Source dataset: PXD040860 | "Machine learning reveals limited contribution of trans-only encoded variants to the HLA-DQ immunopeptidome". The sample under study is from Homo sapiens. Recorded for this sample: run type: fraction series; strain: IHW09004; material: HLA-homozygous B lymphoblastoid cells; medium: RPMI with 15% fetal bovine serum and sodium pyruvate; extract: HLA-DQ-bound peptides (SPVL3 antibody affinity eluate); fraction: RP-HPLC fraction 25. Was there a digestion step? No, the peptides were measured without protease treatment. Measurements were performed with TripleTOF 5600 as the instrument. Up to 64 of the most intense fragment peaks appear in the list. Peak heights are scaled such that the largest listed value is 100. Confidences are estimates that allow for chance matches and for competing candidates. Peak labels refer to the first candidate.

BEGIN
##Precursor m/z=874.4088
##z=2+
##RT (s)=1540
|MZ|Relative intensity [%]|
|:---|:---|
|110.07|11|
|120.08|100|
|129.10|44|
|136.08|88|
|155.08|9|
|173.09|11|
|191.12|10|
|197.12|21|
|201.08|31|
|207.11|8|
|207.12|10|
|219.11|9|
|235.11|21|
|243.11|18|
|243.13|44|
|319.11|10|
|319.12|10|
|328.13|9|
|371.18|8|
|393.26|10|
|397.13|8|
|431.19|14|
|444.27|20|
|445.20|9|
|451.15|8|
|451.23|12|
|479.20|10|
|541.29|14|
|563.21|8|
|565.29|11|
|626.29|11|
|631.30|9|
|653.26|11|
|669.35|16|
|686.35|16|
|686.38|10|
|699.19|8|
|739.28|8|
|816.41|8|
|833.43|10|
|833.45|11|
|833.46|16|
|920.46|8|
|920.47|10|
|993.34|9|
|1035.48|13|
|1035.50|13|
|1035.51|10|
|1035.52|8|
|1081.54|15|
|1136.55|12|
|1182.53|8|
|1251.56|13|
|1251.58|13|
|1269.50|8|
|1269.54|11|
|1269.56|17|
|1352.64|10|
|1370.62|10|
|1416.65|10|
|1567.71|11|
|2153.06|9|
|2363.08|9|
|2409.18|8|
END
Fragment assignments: 444.27 = b4 | 686.35 = b6 | 833.43 = b7 | 920.46 = b8 | 1035.50 = b9 | 1182.53 = b10 | 1269.56 = b11 | 1416.65 = b12 | 243.13 = y2-H2O | 243.11 = b2-NH3 | 541.29 = b5-NH3 | 669.35 = b6-NH3 | 816.41 = b7-NH3 | 1251.56 = b11-H2O | 626.29 = b11-H2O++ | 1352.64 = b12-CH4SO | 120.08 = immonium F
Putative IDs:
* KMALNQFSDM[+15.9949]SFAEI - 99%
Formula: C76H118N18O25S2 | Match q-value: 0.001 | Taxon: Homo sapiens | Observed mass: 1746.803 Da | Stretches of unproven order: K1-L4, N5-Q6, A13-I15